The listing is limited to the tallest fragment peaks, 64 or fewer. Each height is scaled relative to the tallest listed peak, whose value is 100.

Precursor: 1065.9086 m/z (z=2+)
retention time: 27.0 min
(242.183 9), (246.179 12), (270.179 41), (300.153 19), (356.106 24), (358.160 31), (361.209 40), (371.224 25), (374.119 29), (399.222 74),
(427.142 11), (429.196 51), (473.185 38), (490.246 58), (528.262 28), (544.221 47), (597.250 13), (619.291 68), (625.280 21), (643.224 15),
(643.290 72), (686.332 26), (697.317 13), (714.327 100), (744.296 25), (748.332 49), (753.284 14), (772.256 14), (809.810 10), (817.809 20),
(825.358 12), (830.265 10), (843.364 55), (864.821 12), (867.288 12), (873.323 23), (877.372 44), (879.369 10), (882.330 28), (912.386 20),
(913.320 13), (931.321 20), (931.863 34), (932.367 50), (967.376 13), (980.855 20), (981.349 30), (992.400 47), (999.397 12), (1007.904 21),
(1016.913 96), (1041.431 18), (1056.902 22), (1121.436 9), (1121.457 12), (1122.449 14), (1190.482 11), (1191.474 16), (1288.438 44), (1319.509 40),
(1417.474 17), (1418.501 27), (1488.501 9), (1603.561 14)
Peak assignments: y(2) +VK = 246.179, y(3) +D = 361.209, y(4) +E = 490.246, y(5) +E = 619.291, y(6) +E = 748.332, y(7) +E = 877.372, y(8) +D = 992.400, y(9) +E = 1121.457, y(10) +S[Phospho] = 1288.438, y(11) +E = 1417.474, y(12) +A = 1488.501, y(13) +D = 1603.561, y(15)^2 +EE = 931.321, y(16)^2 +V = 980.855, b(3) +VAV = 270.179, b(4) +E = 399.222, b(5) +E = 528.262, b(6) +D = 643.290, b(7) +A = 714.327, b(8) +E = 843.364, y(10)-H3PO4 = 1190.482, y(11)-H3PO4 = 1319.509, y(13)-H3PO4^2 = 753.284, y(14)-H3PO4^2 = 817.809, y(15)-H3PO4^2 = 882.330, y(16)-H3PO4^2 = 931.863, y(17)-H3PO4^2 = 967.376, b(6)-H2O = 625.280, b(8)-H2O = 825.358, b(9)-H3PO4 = 912.386, b(10)-H3PO4 = 1041.431, a(3) = 242.183, a(4) = 371.224, a(7) = 686.332, p-H3PO4^2 = 1016.913, p-H2O^2 = 1056.902, internal-AVE = 300.153, internal-EED-H2O = 356.106, internal-VEE = 358.160, internal-EED = 374.119, internal-AVEE = 429.196, internal-VEED = 473.185, y(16)-H3PO4^2+i = 932.367, y(16)^2+i = 981.349
Proposed peptide: VAVEEDAES[Phospho]EDEEEEDVK
Reliability: very strong, 99%
Not ruled out: nothing close
Modified residues: phosphorylation on S9; Formula: C82H128N19O45P; Monoisotopic mass: 2129.8049 Da; Mass error: -1.1 ppm; Share of listed intensity explained: 82%; Backbone bonds with an ion: 15 of 17; Measured neutral mass: 2129.803 Da; Specificity: one end was not made by the enzyme; Residues the ladder does not order: V1-A2, V17-K18

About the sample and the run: Source species: Homo sapiens. Protease for the digest: trypsin. Acquired on autoflex.